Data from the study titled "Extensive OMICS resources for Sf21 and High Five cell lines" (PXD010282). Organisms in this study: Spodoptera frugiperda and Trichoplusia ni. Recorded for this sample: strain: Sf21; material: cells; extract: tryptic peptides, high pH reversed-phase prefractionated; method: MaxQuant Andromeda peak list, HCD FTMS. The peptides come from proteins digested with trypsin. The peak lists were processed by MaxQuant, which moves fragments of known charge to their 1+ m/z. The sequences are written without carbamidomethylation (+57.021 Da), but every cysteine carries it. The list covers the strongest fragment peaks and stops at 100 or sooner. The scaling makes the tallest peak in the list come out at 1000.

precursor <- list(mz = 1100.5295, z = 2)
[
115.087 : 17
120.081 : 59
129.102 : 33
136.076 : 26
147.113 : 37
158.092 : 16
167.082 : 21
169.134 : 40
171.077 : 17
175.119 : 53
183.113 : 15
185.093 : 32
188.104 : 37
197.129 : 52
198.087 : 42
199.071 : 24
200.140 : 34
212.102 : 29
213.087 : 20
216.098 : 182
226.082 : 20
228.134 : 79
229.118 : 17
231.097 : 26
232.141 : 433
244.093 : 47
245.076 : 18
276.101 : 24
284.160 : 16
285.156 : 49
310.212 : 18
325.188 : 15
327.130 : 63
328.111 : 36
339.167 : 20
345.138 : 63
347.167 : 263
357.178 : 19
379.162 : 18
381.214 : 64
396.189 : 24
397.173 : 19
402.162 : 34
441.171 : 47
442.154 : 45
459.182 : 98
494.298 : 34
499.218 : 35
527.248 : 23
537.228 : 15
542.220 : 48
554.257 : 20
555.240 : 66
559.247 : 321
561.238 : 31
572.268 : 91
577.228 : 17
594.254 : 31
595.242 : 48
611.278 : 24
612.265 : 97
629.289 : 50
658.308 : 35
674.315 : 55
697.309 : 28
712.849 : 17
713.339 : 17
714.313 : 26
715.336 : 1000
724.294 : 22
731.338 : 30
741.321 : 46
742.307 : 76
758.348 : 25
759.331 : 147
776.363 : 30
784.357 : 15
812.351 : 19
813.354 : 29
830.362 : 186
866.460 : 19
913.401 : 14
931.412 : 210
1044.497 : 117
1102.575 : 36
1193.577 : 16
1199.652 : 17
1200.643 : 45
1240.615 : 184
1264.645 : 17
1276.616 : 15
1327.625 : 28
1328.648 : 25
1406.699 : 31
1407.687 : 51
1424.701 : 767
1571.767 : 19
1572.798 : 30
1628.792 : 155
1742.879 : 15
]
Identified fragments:
120.081  Imm-F
158.092  y1-NH3
167.082  int. PS-H2O
169.134  int. PV-CO
175.119  y1
185.093  int. PS
188.104  a2
197.129  int. PV
198.087  b2-H2O
199.071  b2-NH3
200.140  int. NL-CO
213.087  int. PD
216.098  b2
226.082  int. EN-H2O
228.134  int. NL
231.097  int. TE
232.141  y2
244.093  int. EN
284.160  int. SPV
285.156  int. NLG
310.212  int. PVI
327.130  b3-H2O
328.111  b3-NH3
339.167  int. ENL-H2O
345.138  b3
347.167  y3
357.178  int. ENL
381.214  int. PSPV
441.171  b4-H2O
442.154  b4-NH3
459.182  b4
494.298  int. PSPVI
542.220  y5-NH3
554.257  b5-H2O
555.240  b5-NH3
559.247  y5
572.268  b5
611.278  b6-H2O
612.265  b6-NH3
629.289  b6
712.849  y14++
715.336  y7
758.348  b7-H2O
759.331  b7-NH3
776.363  b7
812.351  y8-H2O
830.362  y8
913.401  y9-H2O
931.412  y9
1044.497  y10
1240.615  y12
1406.699  y14-H2O
1407.687  y14-NH3
1424.701  y14
1571.767  y15
1628.792  y16
Plausible peptides:
#1 NTENLGFPSPVITN[Deamidated]GVPDDGR (0.99)
PTMs: deamidation on N14
Calculated mass: 2199.0444 Da
Precursor error: +0.0 ppm
Bond coverage: 15 of 20
Order taken from the database: N1-T2, P8-S9, P10-V11, G15-V16, P17-D18